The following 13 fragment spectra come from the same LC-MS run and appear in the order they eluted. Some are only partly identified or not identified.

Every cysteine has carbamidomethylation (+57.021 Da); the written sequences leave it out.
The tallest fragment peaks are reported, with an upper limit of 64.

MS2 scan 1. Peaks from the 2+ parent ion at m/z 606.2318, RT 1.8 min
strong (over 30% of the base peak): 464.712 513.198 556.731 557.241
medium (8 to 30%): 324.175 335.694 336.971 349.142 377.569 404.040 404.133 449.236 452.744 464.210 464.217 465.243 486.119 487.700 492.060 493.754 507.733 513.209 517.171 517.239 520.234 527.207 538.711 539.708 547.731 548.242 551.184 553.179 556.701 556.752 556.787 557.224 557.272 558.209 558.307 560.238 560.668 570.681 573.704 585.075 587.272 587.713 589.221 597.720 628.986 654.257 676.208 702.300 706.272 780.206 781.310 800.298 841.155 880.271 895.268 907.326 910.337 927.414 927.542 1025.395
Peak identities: 513.198 (y9++); 557.241 (p-H3PO4++); 676.208 (b7-H2O+); 1025.395 (y9+); 597.720 (p-NH3++); 464.210 (y9-H3PO4++); 910.337 (y8-H2O+); 927.414 (y9-H3PO4+); 587.272 (y5-H3PO4+); 527.207 (b6+)
Call: GEPEGGS(ph)QDQK (60%) / something else (40%)

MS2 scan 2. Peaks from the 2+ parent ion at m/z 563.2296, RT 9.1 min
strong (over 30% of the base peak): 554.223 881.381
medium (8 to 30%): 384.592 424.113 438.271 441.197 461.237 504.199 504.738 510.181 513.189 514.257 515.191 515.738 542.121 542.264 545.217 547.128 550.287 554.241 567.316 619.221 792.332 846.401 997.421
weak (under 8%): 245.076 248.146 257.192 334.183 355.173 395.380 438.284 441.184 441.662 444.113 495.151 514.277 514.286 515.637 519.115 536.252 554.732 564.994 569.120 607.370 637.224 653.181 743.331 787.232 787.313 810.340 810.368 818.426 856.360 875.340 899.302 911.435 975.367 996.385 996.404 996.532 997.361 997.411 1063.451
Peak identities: 554.223 (p-H2O++); 881.381 (y6+); 567.316 (y4+); 441.197 (y6++); 438.271 (y3+); 550.287 (y4-NH3+); 792.332 (y5-H2O+); 997.411 (y7+ 13C); 996.404 (y7+); 444.113 (AY(ph)E internal); 810.340 (y5+); 245.076 (b2+)
Call: EDAY(ph)EYKK (99%)
Monoisotopic mass: 1124.4427 Da

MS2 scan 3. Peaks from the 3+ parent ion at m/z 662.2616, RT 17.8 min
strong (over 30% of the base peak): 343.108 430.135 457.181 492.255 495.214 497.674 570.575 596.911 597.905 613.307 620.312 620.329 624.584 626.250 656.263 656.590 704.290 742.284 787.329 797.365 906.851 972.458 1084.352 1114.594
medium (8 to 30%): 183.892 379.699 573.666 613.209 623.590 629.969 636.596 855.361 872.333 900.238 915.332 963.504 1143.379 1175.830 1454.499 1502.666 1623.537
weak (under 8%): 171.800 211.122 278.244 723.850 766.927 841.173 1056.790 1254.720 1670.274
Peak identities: 620.312 (y5+); 570.575 (y14+++); 656.590 (p-NH3+++); 656.263 (p-H2O+++); 1084.352 (b8+); 495.214 (HEEV internal); 492.255 (y4+); 972.458 (y9+); 855.361 (y14++)
Call: DCHEEVY(ph)AGSHQYPGR (90%)
Monoisotopic mass: 1983.7571 Da

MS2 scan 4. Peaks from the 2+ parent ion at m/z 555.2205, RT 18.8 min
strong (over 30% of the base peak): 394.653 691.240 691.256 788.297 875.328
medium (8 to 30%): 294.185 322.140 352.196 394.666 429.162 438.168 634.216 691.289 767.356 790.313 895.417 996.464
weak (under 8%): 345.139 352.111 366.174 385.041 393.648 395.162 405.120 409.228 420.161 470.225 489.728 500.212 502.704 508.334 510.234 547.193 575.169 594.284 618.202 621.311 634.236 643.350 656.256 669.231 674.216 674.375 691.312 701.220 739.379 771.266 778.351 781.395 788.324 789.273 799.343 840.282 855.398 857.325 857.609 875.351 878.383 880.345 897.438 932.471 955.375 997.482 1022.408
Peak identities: 788.297 (y6+); 394.653 (y6++); 691.240 (y5+); 875.328 (y7+); 429.162 (y7-H2O++); 322.140 (b3+); 438.168 (y7++); 634.216 (y4+); 674.216 (y5-NH3+); 502.704 (y8-H2O++); 547.193 (y3+); 771.266 (y6-NH3+); 1022.408 (y8+); 857.325 (y7-H2O+)
Call: SFSPGSY(ph)ER (99%)
Monoisotopic mass: 1108.4227 Da

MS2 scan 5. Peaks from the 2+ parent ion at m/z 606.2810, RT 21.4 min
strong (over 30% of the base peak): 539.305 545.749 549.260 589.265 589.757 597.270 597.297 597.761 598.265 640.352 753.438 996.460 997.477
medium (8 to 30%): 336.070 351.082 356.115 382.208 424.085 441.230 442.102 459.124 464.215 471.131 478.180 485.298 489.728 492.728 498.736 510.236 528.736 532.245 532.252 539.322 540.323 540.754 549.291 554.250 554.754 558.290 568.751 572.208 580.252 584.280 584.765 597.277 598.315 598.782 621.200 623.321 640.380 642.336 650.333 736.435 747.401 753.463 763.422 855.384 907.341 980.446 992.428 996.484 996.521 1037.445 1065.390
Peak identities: 640.352 (y5+); 539.305 (y4+); 996.460 (y7+); 753.438 (y6+); 549.260 (y8++); 459.124 (b3+); 597.277 (p-H2O++); 572.208 (b4+); 489.728 (y7-H2O++); 442.102 (b3-NH3+); 498.736 (y7++); 623.321 (y5-NH3+); 1037.445 (b8+); 907.341 (b7-NH3+)
Call: NTY(ph)LTNHLR (99%)
Monoisotopic mass: 1210.5496 Da

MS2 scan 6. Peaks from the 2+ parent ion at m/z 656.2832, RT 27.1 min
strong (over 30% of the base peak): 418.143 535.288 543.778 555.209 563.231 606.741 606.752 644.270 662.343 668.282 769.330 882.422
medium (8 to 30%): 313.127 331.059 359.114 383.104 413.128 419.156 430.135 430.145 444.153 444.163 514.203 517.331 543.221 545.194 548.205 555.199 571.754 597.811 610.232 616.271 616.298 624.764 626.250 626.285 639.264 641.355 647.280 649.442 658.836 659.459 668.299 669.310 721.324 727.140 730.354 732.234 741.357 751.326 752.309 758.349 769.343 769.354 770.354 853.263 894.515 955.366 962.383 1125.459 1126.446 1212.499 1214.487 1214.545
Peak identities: 606.741 (y8++); 555.209 (y3+); 563.231 (y7++); 418.143 (y2+); 882.422 (y6+); 644.270 (b5+); 647.280 (p-H2O++); 430.135 (b3+); 751.326 (y5-H2O+); 752.309 (y5-NH3+); 626.250 (b5-H2O+); 543.221 (b4+); 769.343 (y5+); 444.153 (SY(ph)L internal); 1125.459 (y7+); 616.271 (a5+); 668.299 (y4+); 1212.499 (y8+)
Call: VSY(ph)LTIHY(ph)R (99%)
Monoisotopic mass: 1310.5462 Da

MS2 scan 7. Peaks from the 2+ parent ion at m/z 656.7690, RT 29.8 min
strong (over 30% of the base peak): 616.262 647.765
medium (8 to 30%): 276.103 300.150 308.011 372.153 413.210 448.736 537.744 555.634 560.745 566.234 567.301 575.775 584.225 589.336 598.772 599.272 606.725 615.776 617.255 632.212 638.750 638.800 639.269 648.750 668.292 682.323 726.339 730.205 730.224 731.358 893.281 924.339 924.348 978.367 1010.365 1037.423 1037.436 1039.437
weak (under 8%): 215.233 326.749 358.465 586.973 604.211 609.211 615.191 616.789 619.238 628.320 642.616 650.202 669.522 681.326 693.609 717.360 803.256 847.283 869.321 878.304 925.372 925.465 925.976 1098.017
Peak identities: 647.765 (p-H2O++); 1037.436 (y7+); 276.103 (b2+); 584.225 (y8-NH3++); 372.153 (b3-NH3+); 730.224 (b5-NH3+); 893.281 (b6-NH3+); 924.348 (y6+); 632.212 (b4+); 681.326 (y5+); 615.191 (b4-NH3+)
Call: QM(ox)LY(ph)DYVER (90%)
Monoisotopic mass: 1311.5207 Da

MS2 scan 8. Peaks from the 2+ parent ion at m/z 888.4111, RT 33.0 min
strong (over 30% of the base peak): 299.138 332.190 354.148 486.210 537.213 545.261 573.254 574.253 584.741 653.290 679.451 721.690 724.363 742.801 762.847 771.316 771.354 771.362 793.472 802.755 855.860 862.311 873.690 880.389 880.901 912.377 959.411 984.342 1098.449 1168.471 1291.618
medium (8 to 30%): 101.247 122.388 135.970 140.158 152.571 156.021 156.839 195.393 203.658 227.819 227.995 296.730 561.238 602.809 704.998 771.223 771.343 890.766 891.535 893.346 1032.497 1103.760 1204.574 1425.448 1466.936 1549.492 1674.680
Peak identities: 332.190 (y3+); 584.741 (b10++); 771.362 (y13++); 762.847 (y13-NH3++); 984.342 (b8+); 771.316 (b13-NH3++); 354.148 (b3-H2O+); 545.261 (y9-NH3++); 486.210 (b4+); 1168.471 (b10+)
Call: AYHNSPAY(ph)LAYINAK (85%) / something else (15%)
Monoisotopic mass: 1774.8080 Da

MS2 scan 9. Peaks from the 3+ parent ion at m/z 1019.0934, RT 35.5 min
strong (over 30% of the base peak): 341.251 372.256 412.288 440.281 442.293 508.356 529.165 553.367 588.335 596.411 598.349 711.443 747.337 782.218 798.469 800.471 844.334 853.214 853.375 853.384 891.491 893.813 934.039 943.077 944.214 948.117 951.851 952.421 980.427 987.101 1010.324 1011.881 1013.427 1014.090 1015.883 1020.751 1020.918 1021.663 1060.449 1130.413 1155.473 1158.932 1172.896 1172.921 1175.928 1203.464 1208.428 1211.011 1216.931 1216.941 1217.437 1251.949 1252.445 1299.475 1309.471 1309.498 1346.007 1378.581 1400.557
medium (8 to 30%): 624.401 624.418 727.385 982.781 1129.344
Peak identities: 553.367 (b6+); 1172.921 (y19++); 1252.445 (y21++ 13C); 934.039 (y24+++); 798.469 (b9+); 588.335 (y5+); 1013.427 (p-NH3+++); 412.288 (a5+); 711.443 (b8+); 1015.883 (y17-H3PO4++); 1400.557 (y24++); 372.256 (y3+); 596.411 (a7+); 1251.949 (y21++); 1299.475 (y22-H2O++); 440.281 (b5+); 624.401 (b7+)
Call: LAALALASSENSSS(ph)T(ph)PEECEEMSEKPK (20%) / LAALALASSENS(ph)SST(ph)PEECEEMSEKPK (15%) / LAALALASSENSS(ph)ST(ph)PEECEEMSEKPK (15%) / LAALALASSENS(ph)SS(ph)TPEECEEMSEKPK (10%) / something else (40%)
Too few site-determining ions to place the modification firmly.

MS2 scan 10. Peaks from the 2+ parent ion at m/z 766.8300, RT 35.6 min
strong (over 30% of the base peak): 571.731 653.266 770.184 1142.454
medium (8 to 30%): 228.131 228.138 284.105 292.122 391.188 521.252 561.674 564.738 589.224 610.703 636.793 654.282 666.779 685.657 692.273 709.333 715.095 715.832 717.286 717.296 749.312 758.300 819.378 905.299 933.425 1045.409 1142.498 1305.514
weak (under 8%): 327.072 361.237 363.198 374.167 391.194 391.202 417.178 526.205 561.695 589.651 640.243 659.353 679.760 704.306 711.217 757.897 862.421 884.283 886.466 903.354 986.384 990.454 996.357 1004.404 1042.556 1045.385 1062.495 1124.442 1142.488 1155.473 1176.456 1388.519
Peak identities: 653.266 (y9++); 571.731 (y8++); 1142.454 (y8+); 770.184 (PDY(ph)Y(ph)A internal); 758.300 (p-NH3++); 1305.514 (y9+); 228.131 (b2+); 1045.409 (y7+); 717.296 (y10++); 391.194 (b3+); 374.167 (b3-NH3+); 363.198 (a3+); 1124.442 (y8-H2O+)
Call: VQYPDY(ph)Y(ph)AIIK (90%)
Monoisotopic mass: 1531.6401 Da

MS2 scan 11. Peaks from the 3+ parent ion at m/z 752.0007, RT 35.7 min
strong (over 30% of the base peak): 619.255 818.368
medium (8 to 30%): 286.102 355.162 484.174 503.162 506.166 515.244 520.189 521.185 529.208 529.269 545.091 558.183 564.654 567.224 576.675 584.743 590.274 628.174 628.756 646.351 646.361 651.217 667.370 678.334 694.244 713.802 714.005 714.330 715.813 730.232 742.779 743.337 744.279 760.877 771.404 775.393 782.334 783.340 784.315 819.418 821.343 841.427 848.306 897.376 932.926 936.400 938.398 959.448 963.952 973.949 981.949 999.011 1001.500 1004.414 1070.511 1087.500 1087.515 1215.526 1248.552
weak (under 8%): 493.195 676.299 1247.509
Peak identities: 818.368 (y14++); 619.255 (b5+); 981.949 (y17++); 584.743 (y10++); 355.162 (PQE internal); 1215.526 (b10+); 938.398 (y8+); 1070.511 (y10-H3PO4+); 771.404 (y7+); 520.189 (b4+)
Call: CMVEVPQELETS(ph)TGHSLEK (70%) / CMVEVPQELETSTGHS(ph)LEK (10%) / CMVEVPQELETST(ph)GHSLEK (5%) / something else (15%)
Too few site-determining ions to place the modification firmly.

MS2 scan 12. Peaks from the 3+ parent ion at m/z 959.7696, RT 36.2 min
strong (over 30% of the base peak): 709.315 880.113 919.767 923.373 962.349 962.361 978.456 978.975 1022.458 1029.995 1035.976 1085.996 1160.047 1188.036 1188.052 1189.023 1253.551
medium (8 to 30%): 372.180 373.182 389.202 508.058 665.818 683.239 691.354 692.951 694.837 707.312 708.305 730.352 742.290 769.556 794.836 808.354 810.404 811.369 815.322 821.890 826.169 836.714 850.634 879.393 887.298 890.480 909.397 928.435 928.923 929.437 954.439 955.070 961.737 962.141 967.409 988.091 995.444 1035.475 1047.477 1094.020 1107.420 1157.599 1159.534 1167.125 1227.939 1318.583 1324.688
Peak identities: 1085.996 (y19++); 1022.458 (b9+); 1253.551 (y22++); 923.373 (b8+); 1188.036 (y21++); 1094.020 (b20++); 808.354 (b7+); 1159.534 (y20++); 372.180 (b3+); 928.435 (y16++); 1035.475 (y18++); 707.312 (b6+)
Call: LEEMGFTDVGPENKPVSVQETY(ph)EAK (85%) / something else (15%)
Monoisotopic mass: 2876.2827 Da

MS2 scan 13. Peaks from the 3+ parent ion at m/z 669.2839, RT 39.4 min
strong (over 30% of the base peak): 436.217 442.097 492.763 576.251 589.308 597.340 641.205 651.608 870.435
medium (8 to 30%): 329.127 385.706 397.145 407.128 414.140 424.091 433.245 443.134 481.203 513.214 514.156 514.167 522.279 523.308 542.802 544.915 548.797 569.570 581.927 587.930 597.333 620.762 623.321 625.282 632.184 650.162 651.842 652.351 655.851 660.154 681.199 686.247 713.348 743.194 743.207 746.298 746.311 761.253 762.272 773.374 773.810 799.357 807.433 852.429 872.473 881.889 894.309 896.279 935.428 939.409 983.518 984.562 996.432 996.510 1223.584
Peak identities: 870.435 (y7+); 544.915 (y13+++); 587.930 (y14+++); 623.321 (y10++); 651.842 (y11++); 743.194 (b6-H2O+); 983.518 (y8+); 773.374 (y6+); 522.279 (y4+); 443.134 (b4-H2O+)
Call: EDESY(ph)GYVLPNHMMLK (45%) / EDES(ph)YGYVLPNHMMLK (40%)
Too few site-determining ions to place the modification firmly.

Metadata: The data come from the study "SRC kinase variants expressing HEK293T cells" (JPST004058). Material from Homo sapiens was analysed. Sample details: strain: HEK293T; material: cell lysate; extract: TiO2 phosphopeptide enrichment. The digest was prepared with trypsin.